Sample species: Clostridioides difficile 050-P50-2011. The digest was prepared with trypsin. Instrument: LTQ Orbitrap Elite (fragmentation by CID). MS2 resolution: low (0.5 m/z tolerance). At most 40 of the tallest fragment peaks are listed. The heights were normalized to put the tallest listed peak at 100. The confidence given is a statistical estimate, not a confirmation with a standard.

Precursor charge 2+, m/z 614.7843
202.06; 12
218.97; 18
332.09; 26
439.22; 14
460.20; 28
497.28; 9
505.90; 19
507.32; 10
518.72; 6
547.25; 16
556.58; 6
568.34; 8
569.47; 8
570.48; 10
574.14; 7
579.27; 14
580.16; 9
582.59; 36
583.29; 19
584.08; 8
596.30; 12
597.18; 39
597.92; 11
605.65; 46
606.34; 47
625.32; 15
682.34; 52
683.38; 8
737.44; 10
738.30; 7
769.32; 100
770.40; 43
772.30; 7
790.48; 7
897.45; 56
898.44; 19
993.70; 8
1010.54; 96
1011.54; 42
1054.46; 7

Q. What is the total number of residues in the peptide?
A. 11 residues in total.

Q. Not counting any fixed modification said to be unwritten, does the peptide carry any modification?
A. Yes. Modification(s): oxidation on M2.

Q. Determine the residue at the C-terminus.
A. Residue: arginine (R).

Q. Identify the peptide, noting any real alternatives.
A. AM[Oxidation]LQSGGETYR
Confidence: almost certain
Lower-ranked matches: none in contention

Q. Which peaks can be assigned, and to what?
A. {"202.06": "b2-NH3", "218.97": "b2", "332.09": "b3", "439.22": "y3", "460.20": "b4", "505.90": "y9²⁺", "547.25": "b5", "568.34": "y4", "570.48": "y10-H2O²⁺", "579.27": "y10²⁺", "605.65": "parent-H2O²⁺", "625.32": "y5", "682.34": "y6", "683.38": "y6 iso1", "769.32": "y7", "770.40": "y7 iso1", "772.30": "b8-H2O", "790.48": "b8", "897.45": "y8", "898.44": "y8 iso1", "1010.54": "y9", "1011.54": "y9 iso1", "1054.46": "b10"}